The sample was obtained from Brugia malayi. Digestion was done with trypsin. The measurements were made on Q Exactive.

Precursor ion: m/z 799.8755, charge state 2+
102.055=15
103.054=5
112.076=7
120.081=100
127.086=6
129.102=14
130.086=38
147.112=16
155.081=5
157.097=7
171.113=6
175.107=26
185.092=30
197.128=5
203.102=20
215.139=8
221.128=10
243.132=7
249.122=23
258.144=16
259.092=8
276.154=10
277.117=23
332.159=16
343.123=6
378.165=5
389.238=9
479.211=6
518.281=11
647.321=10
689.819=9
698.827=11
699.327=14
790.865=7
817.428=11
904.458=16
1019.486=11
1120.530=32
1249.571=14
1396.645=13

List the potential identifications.
TTFETDSGLEELEK, probability 0.99

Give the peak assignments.
m/z 102.055: imm. E
m/z 120.081: imm. F
m/z 129.102: y1-H2O
m/z 130.086: y1-NH3
m/z 147.112: y1
m/z 171.113: GL internal
m/z 175.107: a2
m/z 185.092: b2-H2O
m/z 203.102: b2
m/z 215.139: LE-CO internal
m/z 221.128: TF-CO internal
m/z 243.132: LE internal
m/z 249.122: TF internal
m/z 258.144: y2-H2O
m/z 259.092: EE internal
m/z 276.154: y2
m/z 277.117: FE internal
m/z 332.159: b3-H2O
m/z 378.165: TFE internal
m/z 389.238: y3
m/z 479.211: b4
m/z 518.281: y4
m/z 647.321: y5
m/z 689.819: y12-H2O 2+
m/z 698.827: y12 2+
m/z 699.327: y12 2+ isotope
m/z 790.865: prec-H2O 2+
m/z 817.428: y7
m/z 904.458: y8
m/z 1019.486: y9
m/z 1120.530: y10
m/z 1249.571: y11
m/z 1396.645: y12

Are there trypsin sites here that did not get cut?
No missed cleavages.

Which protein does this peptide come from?
Uncharacterized protein (Bm10580, A0A4E9FNS9), residues 136 to 149.

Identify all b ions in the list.
b2 and b4.